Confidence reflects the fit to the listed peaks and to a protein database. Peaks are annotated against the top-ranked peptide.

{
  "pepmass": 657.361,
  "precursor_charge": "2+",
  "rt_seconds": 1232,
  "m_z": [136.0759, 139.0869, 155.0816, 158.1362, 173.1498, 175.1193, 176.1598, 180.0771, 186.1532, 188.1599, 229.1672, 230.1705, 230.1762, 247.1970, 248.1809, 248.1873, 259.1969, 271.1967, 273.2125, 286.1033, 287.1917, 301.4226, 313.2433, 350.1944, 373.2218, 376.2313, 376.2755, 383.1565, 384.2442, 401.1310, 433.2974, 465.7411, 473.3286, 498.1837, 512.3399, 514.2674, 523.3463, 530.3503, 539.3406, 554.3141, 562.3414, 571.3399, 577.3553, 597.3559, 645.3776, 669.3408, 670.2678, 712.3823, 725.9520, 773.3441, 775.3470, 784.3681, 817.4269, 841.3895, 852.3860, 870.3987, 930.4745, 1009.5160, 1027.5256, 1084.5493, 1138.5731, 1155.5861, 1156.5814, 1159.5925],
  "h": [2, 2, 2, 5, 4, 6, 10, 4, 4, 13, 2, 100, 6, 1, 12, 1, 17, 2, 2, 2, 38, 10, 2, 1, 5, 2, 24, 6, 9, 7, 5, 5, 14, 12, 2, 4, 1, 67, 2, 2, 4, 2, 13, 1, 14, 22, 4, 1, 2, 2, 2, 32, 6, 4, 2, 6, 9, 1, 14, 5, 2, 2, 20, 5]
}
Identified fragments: 155.0816 = int GP, 230.1705 = whole tag, 259.1969 = a1, 286.1033 = int P(+15.99)GD, 287.1917 = b1, 376.2755 = y1, 383.1565 = int PP(+15.99)GD, 384.2442 = b2, 401.1310 = int P(+15.99)GDD, 465.7411 = y7++, 473.3286 = y2, 498.1837 = int PP(+15.99)GDD, 512.3399 = y3-H2O, 514.2674 = y8++, 530.3503 = y3, 554.3141 = b4, 645.3776 = y4, 669.3408 = b5, 784.3681 = b6, 817.4269 = y6, 841.3895 = b7, 930.4745 = y7, 1009.5160 = y8-H2O, 1027.5256 = y8
Ranking:
1. (+229.16)-GPP(+15.99)GDDGPK(+229.16)	fairly confident
Chemical formula: C51[13C]8H94N12[15N]2O19 | Calculated monoisotopic mass: 1312.7029 Da | Share of listed intensity explained: 70% | Bond coverage: 8 of 8 | Neutral mass: 1312.707 Da | Order not shown by the fragments: none

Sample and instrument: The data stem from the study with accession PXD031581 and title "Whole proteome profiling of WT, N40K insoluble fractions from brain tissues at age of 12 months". The material is from Mus musculus. Hippocampus extracted with RIPA; insoluble pellet in 8 M urea/2% SDS, in-gel digestion, TMT labeling, basic pH RP-HPLC into 80 fractions, 2.5 h C18 nanoLC gradient, Q Exactive HF data-dependent MS/MS. Sample conditions: run type: fraction series; material: hippocampus; time: 12 months of age; extract: RIPA-insoluble fraction (8 M urea, 2% SDS); tmt mix: wild type and N40K transgenic; fraction: 25. Enzymatic digestion was performed using trypsin. Run on Q Exactive HF, fragmented with HCD.